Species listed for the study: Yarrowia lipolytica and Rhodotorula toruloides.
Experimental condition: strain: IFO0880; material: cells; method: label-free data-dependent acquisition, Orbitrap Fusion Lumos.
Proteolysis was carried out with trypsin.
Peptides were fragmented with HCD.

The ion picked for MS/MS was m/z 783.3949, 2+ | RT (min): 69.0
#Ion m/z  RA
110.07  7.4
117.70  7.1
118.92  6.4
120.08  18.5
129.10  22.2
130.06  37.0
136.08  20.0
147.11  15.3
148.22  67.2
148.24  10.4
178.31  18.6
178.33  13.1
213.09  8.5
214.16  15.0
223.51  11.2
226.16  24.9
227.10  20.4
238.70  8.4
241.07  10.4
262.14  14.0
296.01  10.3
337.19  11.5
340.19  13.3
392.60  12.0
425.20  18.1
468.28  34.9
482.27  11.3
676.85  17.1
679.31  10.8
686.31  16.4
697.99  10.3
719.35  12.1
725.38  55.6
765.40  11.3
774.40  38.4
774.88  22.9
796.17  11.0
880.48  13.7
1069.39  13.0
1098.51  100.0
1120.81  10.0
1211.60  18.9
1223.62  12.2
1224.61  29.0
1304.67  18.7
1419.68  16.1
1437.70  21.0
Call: KPEIPSLDNFYDK
Match confidence: firm, 99%
Other possibilities: none
Theoretical neutral mass: 1564.7773 Da
Explained intensity: 53%
Bond coverage: 8 of 12
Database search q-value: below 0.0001
Neutral mass: 1564.775 Da
Peak identities: 120.08 [immonium F], 129.10 [y1-H2O], 136.08 [immonium Y], 147.11 [y1], 226.16 [b2], 227.10 [int(PE)], 262.14 [y2], 337.19 [b3-H2O], 340.19 [int(PEI)], 425.20 [y3], 468.28 [b4], 686.31 [y5], 719.35 [y12²⁺], 774.40 [precursor-H2O²⁺], 774.88 [precursor-NH3²⁺], 880.48 [b8], 1098.51 [y9], 1211.60 [y10], 1304.67 [b11], 1419.68 [b12], 1437.70 [y12]